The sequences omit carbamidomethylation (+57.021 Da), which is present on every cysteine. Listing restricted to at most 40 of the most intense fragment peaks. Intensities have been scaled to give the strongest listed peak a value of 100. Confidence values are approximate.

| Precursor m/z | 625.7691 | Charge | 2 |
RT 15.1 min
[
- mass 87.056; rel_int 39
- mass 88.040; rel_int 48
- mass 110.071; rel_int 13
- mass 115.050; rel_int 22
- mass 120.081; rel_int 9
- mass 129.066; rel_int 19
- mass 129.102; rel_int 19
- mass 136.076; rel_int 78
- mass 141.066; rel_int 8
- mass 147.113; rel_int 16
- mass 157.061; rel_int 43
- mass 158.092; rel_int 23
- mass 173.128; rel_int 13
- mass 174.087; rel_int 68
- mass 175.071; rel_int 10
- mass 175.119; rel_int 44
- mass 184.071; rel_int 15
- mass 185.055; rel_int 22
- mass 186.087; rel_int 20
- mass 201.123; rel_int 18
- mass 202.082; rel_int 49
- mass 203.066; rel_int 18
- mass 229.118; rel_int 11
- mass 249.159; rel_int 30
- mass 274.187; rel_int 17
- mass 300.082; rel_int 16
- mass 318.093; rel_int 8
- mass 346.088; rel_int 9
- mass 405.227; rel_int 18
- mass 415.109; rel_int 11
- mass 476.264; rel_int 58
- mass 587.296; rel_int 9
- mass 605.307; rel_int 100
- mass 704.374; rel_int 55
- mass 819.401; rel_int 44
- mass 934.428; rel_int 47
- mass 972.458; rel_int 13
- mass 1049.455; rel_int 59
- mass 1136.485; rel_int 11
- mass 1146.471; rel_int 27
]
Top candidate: NSDDDVEAMVR (99%)
Mods: none
Molecular formula: C48H79N15O22S
Precursor mass error: -0.7 ppm
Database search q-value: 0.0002
Protein: Aminotransferase (Cthe_0363, A3DCC2)
Protein's organism: Acetivibrio thermocellus
Fragment ions:
[
- mass 87.056; rel_int 39; assignment a1
- mass 88.040; rel_int 48; assignment imm D
- mass 110.071; rel_int 13; assignment ?
- mass 115.050; rel_int 22; assignment ?
- mass 120.081; rel_int 9; assignment ?
- mass 129.066; rel_int 19; assignment ?
- mass 129.102; rel_int 19; assignment ?
- mass 136.076; rel_int 78; assignment ?
- mass 141.066; rel_int 8; assignment ?
- mass 147.113; rel_int 16; assignment ?
- mass 157.061; rel_int 43; assignment ?
- mass 158.092; rel_int 23; assignment y1-NH3
- mass 173.128; rel_int 13; assignment ?
- mass 174.087; rel_int 68; assignment a2
- mass 175.071; rel_int 10; assignment internal SD-CO
- mass 175.119; rel_int 44; assignment y1
- mass 184.071; rel_int 15; assignment b2-H2O
- mass 185.055; rel_int 22; assignment b2-NH3
- mass 186.087; rel_int 20; assignment ?
- mass 201.123; rel_int 18; assignment internal VE-CO
- mass 202.082; rel_int 49; assignment b2
- mass 203.066; rel_int 18; assignment internal SD
- mass 229.118; rel_int 11; assignment internal VE
- mass 249.159; rel_int 30; assignment ?
- mass 274.187; rel_int 17; assignment y2
- mass 300.082; rel_int 16; assignment b3-NH3
- mass 318.093; rel_int 8; assignment internal SDD
- mass 346.088; rel_int 9; assignment internal DDD
- mass 405.227; rel_int 18; assignment y3
- mass 415.109; rel_int 11; assignment b4-NH3
- mass 476.264; rel_int 58; assignment y4
- mass 587.296; rel_int 9; assignment y5-H2O
- mass 605.307; rel_int 100; assignment y5
- mass 704.374; rel_int 55; assignment y6
- mass 819.401; rel_int 44; assignment y7
- mass 934.428; rel_int 47; assignment y8
- mass 972.458; rel_int 13; assignment ?
- mass 1049.455; rel_int 59; assignment y9
- mass 1136.485; rel_int 11; assignment y10
- mass 1146.471; rel_int 27; assignment ?
]

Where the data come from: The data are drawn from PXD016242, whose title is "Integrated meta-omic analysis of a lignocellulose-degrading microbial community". Conditions of this sample: organism: SEM1b microbial consortium (Ruminiclostridium thermocellum, Coprothermobacter proteolyticus, Methanothermobacter thermautotrophicus and others); material: cells from culture; medium: spruce cellulose medium; time: 18 h. Protein digestion was performed with trypsin. Fragmentation by HCD; spectra measured on Q Exactive.